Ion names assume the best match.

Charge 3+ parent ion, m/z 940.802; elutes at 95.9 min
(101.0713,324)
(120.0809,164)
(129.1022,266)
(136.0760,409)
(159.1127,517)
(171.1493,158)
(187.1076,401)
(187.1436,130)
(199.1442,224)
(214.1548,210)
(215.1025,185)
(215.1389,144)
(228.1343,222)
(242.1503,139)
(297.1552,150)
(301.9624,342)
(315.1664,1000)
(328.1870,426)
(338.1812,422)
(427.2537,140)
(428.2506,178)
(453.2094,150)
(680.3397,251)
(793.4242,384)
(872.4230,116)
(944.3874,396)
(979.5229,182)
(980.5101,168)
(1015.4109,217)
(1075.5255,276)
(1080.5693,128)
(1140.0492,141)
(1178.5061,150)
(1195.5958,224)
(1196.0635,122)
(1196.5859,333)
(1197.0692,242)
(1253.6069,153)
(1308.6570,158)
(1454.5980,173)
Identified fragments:
ion	m/z
imm Q	101.0713
y(1)-H2O+	129.1022
a(2)+	159.1127
b(2)+	187.1076
b(3)-H2O+	297.1552
b(3)+	315.1664
b(4)+	428.2506
y(18)++	1075.5255
y(19)++	1140.0492
y(20)++	1197.0692
y(21)++	1253.6069
Ranked matches:
1) SVQINETTDLNELVEKEPW[+31.9898]LSSEK, 30%
2) other, 70%

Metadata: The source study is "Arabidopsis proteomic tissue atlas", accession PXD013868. Organism: Arabidopsis thaliana. Recorded for this sample: strain: Columbia-0; genotype: wild type. enzyme=trypsin. These are HCD spectra acquired on Q Exactive HF.